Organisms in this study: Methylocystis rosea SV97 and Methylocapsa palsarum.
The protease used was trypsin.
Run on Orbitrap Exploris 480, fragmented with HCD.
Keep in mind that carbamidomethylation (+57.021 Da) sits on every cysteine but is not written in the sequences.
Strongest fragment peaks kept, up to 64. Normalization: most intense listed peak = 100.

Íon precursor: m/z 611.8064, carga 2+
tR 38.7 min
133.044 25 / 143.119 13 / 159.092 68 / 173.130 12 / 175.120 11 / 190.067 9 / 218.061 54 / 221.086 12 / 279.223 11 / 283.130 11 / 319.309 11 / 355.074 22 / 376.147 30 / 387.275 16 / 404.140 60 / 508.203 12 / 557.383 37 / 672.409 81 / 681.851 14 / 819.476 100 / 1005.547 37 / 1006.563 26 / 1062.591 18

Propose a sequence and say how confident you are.
* CGWFDAVLVR, 0.99

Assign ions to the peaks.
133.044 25 a1 / 143.119 13 n/a / 159.092 68 immonium W / 173.130 12 n/a / 175.120 11 y1 / 190.067 9 a2 / 218.061 54 b2 / 221.086 12 n/a / 279.223 11 n/a / 283.130 11 n/a / 319.309 11 n/a / 355.074 22 n/a / 376.147 30 a3 / 387.275 16 y3 / 404.140 60 b3 / 508.203 12 n/a / 557.383 37 y5 / 672.409 81 y6 / 681.851 14 n/a / 819.476 100 y7 / 1005.547 37 y8 / 1006.563 26 n/a / 1062.591 18 y9

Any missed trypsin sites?
None present.

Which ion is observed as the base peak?
At m/z 819.476: y7, corresponding to the last 7 residues (FDAVLVR), charge 1+.